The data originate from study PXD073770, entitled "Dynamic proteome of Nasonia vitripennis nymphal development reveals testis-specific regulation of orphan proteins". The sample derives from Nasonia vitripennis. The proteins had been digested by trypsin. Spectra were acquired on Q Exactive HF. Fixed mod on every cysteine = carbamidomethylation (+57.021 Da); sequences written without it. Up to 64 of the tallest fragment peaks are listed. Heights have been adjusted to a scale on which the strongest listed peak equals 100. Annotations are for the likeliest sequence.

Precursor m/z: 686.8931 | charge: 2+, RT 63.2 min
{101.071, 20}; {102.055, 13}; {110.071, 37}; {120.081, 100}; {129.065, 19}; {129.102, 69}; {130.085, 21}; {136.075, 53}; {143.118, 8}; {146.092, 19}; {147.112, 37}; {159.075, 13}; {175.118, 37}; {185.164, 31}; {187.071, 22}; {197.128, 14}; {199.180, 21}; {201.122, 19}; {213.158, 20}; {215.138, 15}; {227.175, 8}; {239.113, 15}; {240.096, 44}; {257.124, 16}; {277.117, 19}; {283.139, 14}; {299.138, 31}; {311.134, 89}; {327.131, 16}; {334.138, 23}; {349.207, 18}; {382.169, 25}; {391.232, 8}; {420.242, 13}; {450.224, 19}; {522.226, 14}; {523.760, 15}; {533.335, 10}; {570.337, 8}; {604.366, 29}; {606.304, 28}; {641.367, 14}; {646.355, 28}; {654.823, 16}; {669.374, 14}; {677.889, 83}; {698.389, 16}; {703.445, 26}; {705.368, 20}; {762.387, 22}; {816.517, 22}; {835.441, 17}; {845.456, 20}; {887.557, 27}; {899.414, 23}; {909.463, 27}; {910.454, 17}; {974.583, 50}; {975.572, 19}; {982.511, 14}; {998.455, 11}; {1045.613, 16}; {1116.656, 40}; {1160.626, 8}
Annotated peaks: 311.13 is b3-NH3; 677.89 is p-H2O++; 129.10 is y1-H2O; 974.58 is y10; 240.10 is b2-NH3; 1116.66 is y12; 147.11 is y1; 604.37 is y6; 887.56 is y9; 703.45 is y7; 382.17 is b4-NH3; 816.52 is y8; 130.09 is y1-NH3; 101.07 is a1; 349.21 is y3; 1045.61 is y11; 257.12 is b2; 239.11 is b2-H2O; 420.24 is y4; 533.34 is y5
Peptide matches:
* QQAASALVALATTK [0.99]
Mass error: -0.4 ppm
Explained intensity: 42%
Backbone bonds with an ion: 11 of 13
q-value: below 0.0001
Taxon: Nasonia vitripennis
Neutral mass: 1371.772 Da
Order not shown by the fragments: none